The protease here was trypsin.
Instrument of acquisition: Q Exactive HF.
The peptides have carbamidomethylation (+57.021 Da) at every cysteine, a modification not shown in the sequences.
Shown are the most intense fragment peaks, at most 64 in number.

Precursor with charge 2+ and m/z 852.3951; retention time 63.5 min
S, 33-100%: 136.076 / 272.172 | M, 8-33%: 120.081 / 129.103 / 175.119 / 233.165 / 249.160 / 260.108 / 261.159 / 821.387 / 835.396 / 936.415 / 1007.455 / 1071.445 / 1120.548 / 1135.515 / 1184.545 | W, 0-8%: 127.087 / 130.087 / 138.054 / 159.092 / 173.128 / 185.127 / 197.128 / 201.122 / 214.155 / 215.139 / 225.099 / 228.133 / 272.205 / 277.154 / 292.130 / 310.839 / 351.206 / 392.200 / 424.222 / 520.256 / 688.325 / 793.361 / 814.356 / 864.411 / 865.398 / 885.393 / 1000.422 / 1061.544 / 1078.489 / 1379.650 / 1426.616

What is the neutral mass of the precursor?
First m/z − 1.00728, then × 2: 1702.776 Da.

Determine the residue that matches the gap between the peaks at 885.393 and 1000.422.
The spacing of 115.029 matches aspartate (D), whose residue mass is 115.027.

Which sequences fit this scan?
LFMQIADAM[+15.9949]ASNGYR [confident, 99%]

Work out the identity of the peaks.
175.12: y1, 814.36: y7, 885.39: y8, 1000.42: y9, 1071.45: y10, 1184.55: y11, 261.16: b2, 392.20: b3, 520.26: b4, 821.39: y8-64, 936.42: y9-64, 1007.46: y10-64, 1426.62: y13-17, 233.17: a2, 120.08: imm(F), 136.08: imm(Y)